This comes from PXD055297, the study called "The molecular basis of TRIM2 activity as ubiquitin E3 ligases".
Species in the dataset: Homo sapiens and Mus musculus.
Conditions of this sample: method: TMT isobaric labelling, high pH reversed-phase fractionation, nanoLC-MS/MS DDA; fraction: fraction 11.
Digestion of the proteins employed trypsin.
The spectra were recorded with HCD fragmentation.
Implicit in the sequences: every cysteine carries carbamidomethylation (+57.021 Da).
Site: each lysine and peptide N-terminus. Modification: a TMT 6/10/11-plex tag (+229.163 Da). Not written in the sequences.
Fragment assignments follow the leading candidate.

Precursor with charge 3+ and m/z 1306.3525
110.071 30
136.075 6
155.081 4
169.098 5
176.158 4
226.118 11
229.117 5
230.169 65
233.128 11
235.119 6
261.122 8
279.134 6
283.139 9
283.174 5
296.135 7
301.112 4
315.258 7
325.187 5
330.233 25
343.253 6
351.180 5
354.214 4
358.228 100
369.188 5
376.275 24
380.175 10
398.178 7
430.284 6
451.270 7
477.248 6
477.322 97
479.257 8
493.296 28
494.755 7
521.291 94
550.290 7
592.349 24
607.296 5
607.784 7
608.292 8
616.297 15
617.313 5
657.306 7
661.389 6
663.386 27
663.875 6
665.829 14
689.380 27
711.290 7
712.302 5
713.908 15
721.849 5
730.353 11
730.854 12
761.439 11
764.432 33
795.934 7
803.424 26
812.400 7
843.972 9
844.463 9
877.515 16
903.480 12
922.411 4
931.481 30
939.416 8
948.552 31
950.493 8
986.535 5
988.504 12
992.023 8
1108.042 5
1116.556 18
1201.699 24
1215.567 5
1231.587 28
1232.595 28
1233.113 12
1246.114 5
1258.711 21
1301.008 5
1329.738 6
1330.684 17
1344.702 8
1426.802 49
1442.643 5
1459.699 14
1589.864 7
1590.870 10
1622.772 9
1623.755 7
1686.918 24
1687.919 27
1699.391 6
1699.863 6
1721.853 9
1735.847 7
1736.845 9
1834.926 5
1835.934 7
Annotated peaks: 376.275 (y1+ +K); 477.322 (y2+ +T); 592.349 (y3+ +D); 663.386 (y4+ +A); 764.432 (y5+ +T); 877.515 (y6+ +L); 948.552 (y7+ +A); 1201.699 (y10+ +PGV); 1258.711 (y11+ +G); 1329.738 (y12+ +A); 1426.802 (y13+ +P); 713.908 (y13++); 1589.864 (y14+ +Y); 1686.918 (y15+ +P); 843.972 (y15++); 358.228 (b1+ +Q); 521.291 (b2+ +Y); 689.380 (b4+ +PA); 803.424 (b5+ +N); 931.481 (b6+ +Q); 988.504 (b7+ +G); 1116.556 (b8+ +Q); 1231.587 (b9+ +D); 1459.699 (b11+ +VE); 1622.772 (b12+ +Y); 1735.847 (b13+ +L); 1834.926 (b14+ +V); 1246.114 (b20++); 903.480 (y16-H2O++); 330.233 (a1+); 493.296 (a2+); 661.389 (a4+); 155.081 (internal GP); 169.098 (internal PA); 226.118 (internal PAG); 229.117 (internal VE); 233.128 (internal YP-CO); 235.119 (internal HP); 261.122 (internal YP); 283.139 (internal PAN); 296.135 (internal GTH); 301.112 (internal GQD); 325.187 (internal PGVA); 479.257 (internal PAGPGV); 110.071 (Imm-H); 136.075 (Imm-Y); 230.169 (tag ion); 1232.595 (b9+ 13C); 1590.870 (y14+ 13C); 1687.919 (y15+ 13C); 1736.845 (b13+ 13C); 1835.934 (b14+ 13C)
Sequence: QYPANQGQDVEYLVTGTHPYPAGPGVALTADTK (very likely, 90%)
Mods: only the fixed ones; Chemical formula: C170[13C]8H272N42[15N]2O55; Precursor error: +7.9 ppm; Share of listed intensity explained: 76%; Neutral mass: 3916.036 Da; Residues whose order the peaks leave open: P3-A4, V10-E11, T15-H18, P24-V26